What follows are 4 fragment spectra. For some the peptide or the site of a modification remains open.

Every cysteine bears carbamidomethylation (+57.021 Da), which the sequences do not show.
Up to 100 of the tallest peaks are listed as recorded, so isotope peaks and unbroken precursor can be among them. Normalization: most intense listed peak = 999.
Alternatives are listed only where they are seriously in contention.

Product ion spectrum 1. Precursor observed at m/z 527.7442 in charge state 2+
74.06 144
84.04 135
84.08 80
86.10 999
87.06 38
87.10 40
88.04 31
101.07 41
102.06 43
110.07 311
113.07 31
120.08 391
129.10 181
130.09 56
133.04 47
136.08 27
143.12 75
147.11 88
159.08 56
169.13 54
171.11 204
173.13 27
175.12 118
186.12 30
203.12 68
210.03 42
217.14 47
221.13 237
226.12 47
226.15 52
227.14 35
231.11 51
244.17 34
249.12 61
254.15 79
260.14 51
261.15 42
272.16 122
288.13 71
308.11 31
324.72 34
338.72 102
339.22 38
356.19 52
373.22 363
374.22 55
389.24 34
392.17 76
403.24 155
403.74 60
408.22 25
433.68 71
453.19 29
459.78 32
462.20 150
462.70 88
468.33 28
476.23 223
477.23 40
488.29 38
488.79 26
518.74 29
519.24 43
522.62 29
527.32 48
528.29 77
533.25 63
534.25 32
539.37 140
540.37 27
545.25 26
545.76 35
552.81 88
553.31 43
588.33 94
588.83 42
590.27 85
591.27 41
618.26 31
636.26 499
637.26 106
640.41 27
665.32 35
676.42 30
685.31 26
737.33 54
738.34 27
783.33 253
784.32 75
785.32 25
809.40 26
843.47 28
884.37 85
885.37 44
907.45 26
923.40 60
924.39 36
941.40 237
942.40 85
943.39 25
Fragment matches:
129.10 y1-H2O
143.12 a2
147.11 y1
171.11 b2
244.17 a3
254.15 b3-H2O
260.14 y2
272.16 b3
356.19 y3-H2O
374.22 y3
462.20 y8-H2O++
685.31 y6-H3PO4
783.33 y6
784.32 y6 isotope
843.47 y8-H3PO4
884.37 y7
885.37 y7 isotope
923.40 y8-H2O
941.40 y8
942.40 y8 isotope
Best match: [+42.0106]-AGTIDT[+79.9663]NIK (secure)
PTMs: acetylation on the N-terminus and phosphorylation on T6; Precursor error: -0.5 ppm; Residues the ladder does not order: I4-T6

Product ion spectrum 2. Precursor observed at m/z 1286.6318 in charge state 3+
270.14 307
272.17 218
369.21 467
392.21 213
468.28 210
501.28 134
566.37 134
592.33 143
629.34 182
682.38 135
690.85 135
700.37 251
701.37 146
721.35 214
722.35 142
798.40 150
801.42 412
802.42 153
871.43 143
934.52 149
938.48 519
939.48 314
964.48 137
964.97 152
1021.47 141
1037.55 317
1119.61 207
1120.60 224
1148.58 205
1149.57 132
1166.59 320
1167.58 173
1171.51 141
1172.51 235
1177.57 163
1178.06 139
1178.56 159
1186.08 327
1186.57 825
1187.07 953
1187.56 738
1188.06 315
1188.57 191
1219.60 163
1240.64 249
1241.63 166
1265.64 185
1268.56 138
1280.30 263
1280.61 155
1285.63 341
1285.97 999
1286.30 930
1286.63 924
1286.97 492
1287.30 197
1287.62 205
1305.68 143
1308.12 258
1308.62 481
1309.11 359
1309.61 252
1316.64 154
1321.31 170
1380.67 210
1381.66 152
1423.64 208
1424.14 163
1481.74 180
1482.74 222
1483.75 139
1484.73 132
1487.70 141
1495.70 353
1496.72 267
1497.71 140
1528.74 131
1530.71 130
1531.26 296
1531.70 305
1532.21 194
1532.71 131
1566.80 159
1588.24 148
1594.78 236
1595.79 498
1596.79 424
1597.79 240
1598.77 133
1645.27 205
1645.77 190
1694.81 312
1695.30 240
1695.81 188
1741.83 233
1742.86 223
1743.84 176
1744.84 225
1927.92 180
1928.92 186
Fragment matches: no ion series assigned
Best match: unknown

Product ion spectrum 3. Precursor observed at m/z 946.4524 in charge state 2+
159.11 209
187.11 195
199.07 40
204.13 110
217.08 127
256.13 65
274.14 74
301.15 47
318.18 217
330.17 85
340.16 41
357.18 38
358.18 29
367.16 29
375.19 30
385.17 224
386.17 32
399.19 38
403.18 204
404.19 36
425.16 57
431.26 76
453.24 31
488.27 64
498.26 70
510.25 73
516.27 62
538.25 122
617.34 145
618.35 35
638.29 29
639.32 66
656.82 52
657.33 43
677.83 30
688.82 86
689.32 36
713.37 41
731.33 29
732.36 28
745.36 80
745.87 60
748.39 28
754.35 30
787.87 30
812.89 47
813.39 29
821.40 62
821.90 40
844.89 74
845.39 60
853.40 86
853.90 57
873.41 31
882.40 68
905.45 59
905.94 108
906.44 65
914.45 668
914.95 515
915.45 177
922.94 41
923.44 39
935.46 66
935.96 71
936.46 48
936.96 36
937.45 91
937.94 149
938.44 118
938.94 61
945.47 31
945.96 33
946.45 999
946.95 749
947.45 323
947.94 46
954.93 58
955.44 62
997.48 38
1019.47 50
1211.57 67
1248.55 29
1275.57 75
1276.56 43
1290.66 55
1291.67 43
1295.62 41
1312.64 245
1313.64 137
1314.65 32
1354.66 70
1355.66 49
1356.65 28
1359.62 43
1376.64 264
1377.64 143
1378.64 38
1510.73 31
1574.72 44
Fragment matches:
357.18 a2
367.16 b2-H2O
385.17 b2
403.18 y4
404.19 y4 isotope
498.26 y5-H2O
516.27 y5
617.34 y6
618.35 y6 isotope
688.82 b10++
745.36 b11++ or y13-H2O++
748.39 b5
937.45 precursor-H2O++
997.48 y9
1275.57 b9
1276.56 b9 isotope
1359.62 b10-NH3
1376.64 b10
1377.64 b10 isotope
Best match: [+42.0106]-VY[+79.9663]TYVFHKDTIQGAK (favoured) or [+42.0106]-VYTY[+79.9663]VFHKDTIQGAK (outside chance)
Protein match: WD repeat-containing protein 19 (WDR19, Q8NEZ3)

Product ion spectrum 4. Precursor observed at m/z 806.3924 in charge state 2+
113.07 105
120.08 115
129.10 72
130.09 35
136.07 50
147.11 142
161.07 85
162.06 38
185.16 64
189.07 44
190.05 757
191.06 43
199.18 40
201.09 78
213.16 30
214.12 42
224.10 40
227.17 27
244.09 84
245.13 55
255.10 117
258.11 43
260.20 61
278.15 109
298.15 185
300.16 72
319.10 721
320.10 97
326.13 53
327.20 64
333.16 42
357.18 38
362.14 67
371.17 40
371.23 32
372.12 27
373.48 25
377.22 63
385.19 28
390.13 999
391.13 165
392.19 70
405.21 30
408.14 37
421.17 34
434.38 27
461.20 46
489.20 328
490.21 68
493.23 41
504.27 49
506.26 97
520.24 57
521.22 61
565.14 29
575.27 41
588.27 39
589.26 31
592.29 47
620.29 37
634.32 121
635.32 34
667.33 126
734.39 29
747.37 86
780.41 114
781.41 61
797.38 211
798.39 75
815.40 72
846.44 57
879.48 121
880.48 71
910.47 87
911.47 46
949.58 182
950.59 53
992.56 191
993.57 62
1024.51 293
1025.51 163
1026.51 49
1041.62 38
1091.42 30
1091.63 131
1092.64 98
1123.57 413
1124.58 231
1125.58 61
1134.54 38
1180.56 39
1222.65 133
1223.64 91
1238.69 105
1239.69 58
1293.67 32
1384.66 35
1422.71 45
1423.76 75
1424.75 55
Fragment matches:
120.08 F immonium
129.10 y1-H2O
147.11 y1
190.05 b1
319.10 y3
390.13 y4
391.13 y4 isotope
504.27 y5-NH3
521.22 y5
634.32 y6
635.32 y6 isotope
747.37 y7-H2O
797.38 precursor-H2O++
1091.63 b9
1092.64 b9 isotope
1222.65 b10
1223.64 b10 isotope
1293.67 b11
1422.71 y13
Best match: [+42.0106]-FIKGTEEMIMADGK (probable)
PTMs: acetylation on the N-terminus; Precursor error: +1.1 ppm; Residues the ladder does not order: I2-M8, D12-G13

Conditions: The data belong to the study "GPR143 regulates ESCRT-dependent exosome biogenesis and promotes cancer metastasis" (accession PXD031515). The sample derives from Homo sapiens. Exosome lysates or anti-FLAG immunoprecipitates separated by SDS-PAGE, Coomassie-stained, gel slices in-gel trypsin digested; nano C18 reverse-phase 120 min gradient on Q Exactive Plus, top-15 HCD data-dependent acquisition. Fragments were measured at unit resolution, so match them within 0.5 m/z.